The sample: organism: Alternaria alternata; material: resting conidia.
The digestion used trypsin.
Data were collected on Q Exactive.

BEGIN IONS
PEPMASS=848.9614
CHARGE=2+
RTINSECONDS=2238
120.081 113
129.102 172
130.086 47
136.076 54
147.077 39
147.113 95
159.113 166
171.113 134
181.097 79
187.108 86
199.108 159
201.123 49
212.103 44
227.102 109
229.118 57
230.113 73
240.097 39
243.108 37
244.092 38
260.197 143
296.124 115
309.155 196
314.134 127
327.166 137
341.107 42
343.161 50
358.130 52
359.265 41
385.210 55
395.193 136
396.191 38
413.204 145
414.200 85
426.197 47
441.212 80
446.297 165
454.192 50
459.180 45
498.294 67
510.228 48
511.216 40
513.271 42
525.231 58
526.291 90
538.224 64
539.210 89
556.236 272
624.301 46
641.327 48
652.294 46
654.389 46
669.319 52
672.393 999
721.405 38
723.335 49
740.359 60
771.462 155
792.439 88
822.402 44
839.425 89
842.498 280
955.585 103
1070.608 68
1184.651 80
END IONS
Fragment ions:
129.10  y1-H2O
130.09  y1-NH3
147.11  y1
159.11  a2
171.11  int(AV)
181.10  int(PT-H2O)
187.11  b2
199.11  int(PT)
201.12  int(DI-CO)
212.10  int(TQ-H2O)
227.10  int(PE)
229.12  int(DI)
230.11  int(TQ)
243.11  int(QN)
260.20  y2
296.12  int(PES-H2O)
309.16  int(PTQ-H2O)
314.13  int(PES)
327.17  int(PTQ)
343.16  int(NDI)
359.27  y3
385.21  b4
413.20  int(VPES)
414.20  int(NDIA)
441.21  int(PTQN)
446.30  y4
459.18  int(TQND)
513.27  b5
526.29  int(PESVL)
556.24  int(PTQND)
654.39  y6-H2O
669.32  int(PTQNDI)
672.39  y6
771.46  y7
842.50  y8
955.59  y9
1070.61  y10
1184.65  y11
Proposed peptide: SVPTQNDIAVPESVLK
Confidence in the match: 0.99
Not ruled out: none
Error: +2.3 ppm
Share of listed intensity explained: 76%
Bond coverage: 12 of 15
Protein match: 60S ribosomal protein (AA0117_g6745, A0A177D905)
Position in protein: 5-20
Observed mass: 1695.908 Da
Order not fixed by the main ion series: S1-V2, P3-T4, P11-E12